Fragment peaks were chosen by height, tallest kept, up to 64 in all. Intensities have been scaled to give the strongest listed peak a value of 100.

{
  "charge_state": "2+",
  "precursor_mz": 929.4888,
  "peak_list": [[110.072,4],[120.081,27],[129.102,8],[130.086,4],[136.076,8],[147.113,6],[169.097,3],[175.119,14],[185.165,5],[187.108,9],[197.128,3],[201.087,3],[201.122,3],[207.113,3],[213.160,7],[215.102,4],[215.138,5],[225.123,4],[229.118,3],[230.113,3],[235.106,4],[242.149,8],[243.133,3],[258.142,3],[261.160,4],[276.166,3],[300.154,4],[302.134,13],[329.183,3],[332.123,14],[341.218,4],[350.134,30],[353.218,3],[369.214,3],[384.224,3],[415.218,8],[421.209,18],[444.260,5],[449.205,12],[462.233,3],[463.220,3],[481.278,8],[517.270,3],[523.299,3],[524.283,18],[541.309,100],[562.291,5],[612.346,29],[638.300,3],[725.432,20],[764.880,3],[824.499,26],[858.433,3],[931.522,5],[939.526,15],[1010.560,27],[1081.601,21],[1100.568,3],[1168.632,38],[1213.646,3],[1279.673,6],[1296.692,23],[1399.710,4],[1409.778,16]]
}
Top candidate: FSDVLQSAADVLAPPATR (prob. 99%)
PTMs: none
Chemical formula: C82H132N22O27
Share of listed intensity explained: 83%
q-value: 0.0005
Order taken from the database: F1-S2, P15-A16
Peak annotations: 120.081 (imm. F); 169.097 (internal AP); 175.119 (y1); 185.165 (internal VL-CO); 187.108 (internal DV-CO); 207.113 (a2); 213.160 (internal VL); 215.102 (internal DV); 230.113 (internal SAA); 235.106 (b2); 242.149 (internal LQ); 276.166 (y2); 302.134 (internal SDV); 329.183 (internal LQS); 332.123 (b3-H2O); 341.218 (internal VLQ); 350.134 (b3); 415.218 (internal SDVL); 421.209 (a4); 444.260 (y4); 449.205 (b4); 523.299 (y5-H2O); 524.283 (y5-NH3); 541.309 (y5); 562.291 (b5); 612.346 (y6); 725.432 (y7); 824.499 (y8); 939.526 (y9); 1010.560 (y10); 1081.601 (y11); 1168.632 (y12); 1279.673 (y13-NH3); 1296.692 (y13); 1409.778 (y14)

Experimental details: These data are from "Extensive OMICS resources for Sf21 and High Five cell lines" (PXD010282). The study's record names Spodoptera frugiperda and Trichoplusia ni. Sample conditions: strain: Sf21; material: cells; extract: tryptic peptides, high pH reversed-phase prefractionated; method: MaxQuant Andromeda peak list, HCD FTMS. Digestion: trypsin. Fragment peaks have been charge-reduced to 1+ wherever their charge could be determined.